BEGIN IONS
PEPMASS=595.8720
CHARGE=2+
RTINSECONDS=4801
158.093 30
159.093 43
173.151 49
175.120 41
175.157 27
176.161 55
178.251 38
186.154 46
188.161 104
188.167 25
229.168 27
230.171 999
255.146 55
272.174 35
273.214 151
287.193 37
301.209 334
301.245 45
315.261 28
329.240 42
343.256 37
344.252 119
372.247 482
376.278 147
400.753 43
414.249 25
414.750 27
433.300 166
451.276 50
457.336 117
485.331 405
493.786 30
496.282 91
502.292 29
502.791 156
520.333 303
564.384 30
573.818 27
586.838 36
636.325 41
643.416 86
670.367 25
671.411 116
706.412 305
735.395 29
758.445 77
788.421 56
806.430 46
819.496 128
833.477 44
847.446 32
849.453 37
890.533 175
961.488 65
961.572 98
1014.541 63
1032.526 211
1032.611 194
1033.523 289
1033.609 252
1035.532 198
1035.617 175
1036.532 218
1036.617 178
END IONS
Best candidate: [+229.1629]-AALWSGK[+229.1629]
Estimated confidence: 99%
Lower-ranked matches: none in contention
Modified residues: a TMT 6/10/11-plex tag on the N-terminus and a TMT 6/10/11-plex tag on K7 | Matched intensity: 54% | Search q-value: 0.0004 | Protein match: Carbamoyltransferase (Dhaf_3636, B8FQW6) | Position in protein: 628-634 | Taxon: Desulfitobacterium hafniense
Assigned peaks: 376.278 is y1; 433.300 is y2; 520.333 is y3; 706.412 is y4; 819.496 is y5; 890.533 is y6; 301.209 is b1; 372.247 is b2; 485.331 is b3; 671.411 is b4; 758.445 is b5; 273.214 is a1; 344.252 is a2; 457.336 is a3; 643.416 is a4; 159.093 is imm(W); 230.171 is intact tag

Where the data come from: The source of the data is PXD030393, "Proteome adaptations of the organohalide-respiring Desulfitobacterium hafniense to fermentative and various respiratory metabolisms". The sample was prepared from Desulfitobacterium hafniense DCB-2. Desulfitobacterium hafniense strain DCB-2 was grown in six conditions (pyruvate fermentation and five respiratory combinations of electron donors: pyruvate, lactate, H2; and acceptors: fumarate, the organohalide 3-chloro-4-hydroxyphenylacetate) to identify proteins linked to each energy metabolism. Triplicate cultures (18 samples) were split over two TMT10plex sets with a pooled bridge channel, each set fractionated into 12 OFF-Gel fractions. The enzyme used for digestion was trypsin. Spectra were acquired by HCD fragmentation; the instrument was Orbitrap Fusion Lumos.